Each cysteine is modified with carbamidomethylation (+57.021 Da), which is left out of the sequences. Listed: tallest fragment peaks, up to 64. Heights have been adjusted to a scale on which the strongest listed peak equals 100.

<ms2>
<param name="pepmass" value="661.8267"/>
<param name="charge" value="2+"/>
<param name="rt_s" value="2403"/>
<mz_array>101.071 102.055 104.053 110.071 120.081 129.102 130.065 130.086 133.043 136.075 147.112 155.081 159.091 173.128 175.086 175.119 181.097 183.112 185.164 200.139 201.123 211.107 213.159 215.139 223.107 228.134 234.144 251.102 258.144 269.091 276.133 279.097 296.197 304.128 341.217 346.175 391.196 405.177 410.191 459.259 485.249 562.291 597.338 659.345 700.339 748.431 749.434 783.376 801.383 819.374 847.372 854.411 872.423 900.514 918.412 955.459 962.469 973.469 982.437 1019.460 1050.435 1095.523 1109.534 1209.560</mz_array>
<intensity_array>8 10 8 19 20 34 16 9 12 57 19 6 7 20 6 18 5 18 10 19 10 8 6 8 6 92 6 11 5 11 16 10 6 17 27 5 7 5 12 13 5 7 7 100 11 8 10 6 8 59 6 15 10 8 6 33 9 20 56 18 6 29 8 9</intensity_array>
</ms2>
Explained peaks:
| m/z | ion |
|---|---|
| 175.12 | y1 +R |
| 562.29 | y6 |
| 659.35 | y7 +P |
| 819.37 | y8 +C |
| 410.19 | y8^2+ |
| 982.44 | y9 +Y |
| 1095.52 | y10 +L |
| 1209.56 | y11 +N |
| 228.13 | b2 +IN |
| 341.22 | b3 +L |
| 211.11 | b2-NH3 |
| 200.14 | a2 |
| 155.08 | internal-PG |
| 391.20 | internal-NLY |
| 133.04 | imm(C(cam)) |
| 136.08 | imm(Y) |
Peptide candidates:
  INLYCPGSSVGR (0.99)
Matched intensity: 49%
Backbone bonds with an ion: 7 of 11
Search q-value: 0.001

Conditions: The origin of the sample is Actinia fragacea. Digestion protease: trypsin. Instrument used: Q Exactive HF.